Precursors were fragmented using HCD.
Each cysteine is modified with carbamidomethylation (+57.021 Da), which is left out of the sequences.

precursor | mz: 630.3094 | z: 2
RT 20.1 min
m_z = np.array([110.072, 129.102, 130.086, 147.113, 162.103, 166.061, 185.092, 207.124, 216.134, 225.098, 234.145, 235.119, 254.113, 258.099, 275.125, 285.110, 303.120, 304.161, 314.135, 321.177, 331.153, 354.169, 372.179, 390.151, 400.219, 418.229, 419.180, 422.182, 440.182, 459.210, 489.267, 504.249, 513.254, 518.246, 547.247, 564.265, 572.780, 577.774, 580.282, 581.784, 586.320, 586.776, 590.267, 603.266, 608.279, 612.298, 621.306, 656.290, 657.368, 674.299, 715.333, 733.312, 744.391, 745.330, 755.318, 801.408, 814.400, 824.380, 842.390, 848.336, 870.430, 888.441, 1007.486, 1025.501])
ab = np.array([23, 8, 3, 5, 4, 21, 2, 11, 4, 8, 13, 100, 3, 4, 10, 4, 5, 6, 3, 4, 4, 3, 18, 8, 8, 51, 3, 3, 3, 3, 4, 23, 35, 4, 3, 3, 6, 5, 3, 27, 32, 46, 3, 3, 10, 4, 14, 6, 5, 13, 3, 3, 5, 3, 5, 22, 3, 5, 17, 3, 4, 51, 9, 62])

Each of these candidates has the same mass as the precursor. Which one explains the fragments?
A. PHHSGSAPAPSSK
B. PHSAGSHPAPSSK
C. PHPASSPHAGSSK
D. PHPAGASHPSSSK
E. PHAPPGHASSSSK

PHHSGSAPAPSSK, option A. How many b and y ions match? 18 for A, 12 for B, 7 for C, 7 for D and 7 for E.

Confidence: very high
Marked peaks:
110.072: imm(H)
129.102: y1-H2O
130.086: y1-NH3
147.113: y1
185.092: int PS
207.124: a2
216.134: y2-H2O
225.098: int HS
234.145: y2
235.119: b2
275.125: int HH
321.177: y3
354.169: b3-H2O
372.179: b3
400.219: y4-H2O
418.229: y4
419.180: int HHSG
459.210: b4
489.267: y5
504.249: y11-H2O^2
513.254: y11^2
572.780: y12-H2O^2
581.784: y12^2
586.320: y6
603.266: b6
621.306: precursor-H2O^2
656.290: b7-H2O
674.299: b7
744.391: y8
801.408: y9
814.400: a9
824.380: b9-H2O
842.390: b9
870.430: y10-H2O
888.441: y10
1007.486: y11-H2O
1025.501: y11